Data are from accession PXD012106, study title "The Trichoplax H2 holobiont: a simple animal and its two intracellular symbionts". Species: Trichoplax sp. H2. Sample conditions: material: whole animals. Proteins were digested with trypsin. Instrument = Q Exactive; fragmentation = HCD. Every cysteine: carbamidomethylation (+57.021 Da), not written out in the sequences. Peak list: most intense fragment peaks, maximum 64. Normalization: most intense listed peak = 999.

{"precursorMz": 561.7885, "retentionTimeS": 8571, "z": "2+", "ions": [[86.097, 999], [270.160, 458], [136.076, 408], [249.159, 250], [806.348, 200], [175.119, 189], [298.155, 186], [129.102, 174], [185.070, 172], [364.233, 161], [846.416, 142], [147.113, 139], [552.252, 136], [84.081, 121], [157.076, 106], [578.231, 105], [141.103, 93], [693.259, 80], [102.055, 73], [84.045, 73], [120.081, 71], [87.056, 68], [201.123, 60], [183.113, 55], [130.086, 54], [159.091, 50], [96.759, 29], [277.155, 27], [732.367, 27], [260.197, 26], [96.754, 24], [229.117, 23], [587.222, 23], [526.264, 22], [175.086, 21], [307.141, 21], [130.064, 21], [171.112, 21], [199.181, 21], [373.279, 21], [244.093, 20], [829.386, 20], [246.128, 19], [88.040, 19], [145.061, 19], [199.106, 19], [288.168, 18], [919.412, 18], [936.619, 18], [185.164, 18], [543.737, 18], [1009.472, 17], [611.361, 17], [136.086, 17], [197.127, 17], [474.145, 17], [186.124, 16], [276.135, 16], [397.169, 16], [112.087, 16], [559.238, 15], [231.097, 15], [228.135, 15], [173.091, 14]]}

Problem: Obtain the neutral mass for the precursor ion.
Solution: Result 1121.562 Da; calc: (m/z − 1.00728) × 2.

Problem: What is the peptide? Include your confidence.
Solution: IYNEDDILK
Confidence: 99%

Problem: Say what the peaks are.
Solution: 147.113 is y1 +K, 260.197 is y2 +L, 373.279 is y3 +I, 732.367 is y6 +EDD, 846.416 is y7 +N, 1009.472 is y8 +Y, 277.155 is b2 +IY, 129.102 is y1-H2O, 130.086 is y1-NH3, 829.386 is y7-NH3, 249.159 is a2, 474.145 is internal NEDD, 84.045 is imm E-H2O, 84.081 is imm K-NH3, 86.097 is imm L/I, 87.056 is imm N, 88.040 is imm D, 102.055 is imm E, 136.076 is imm Y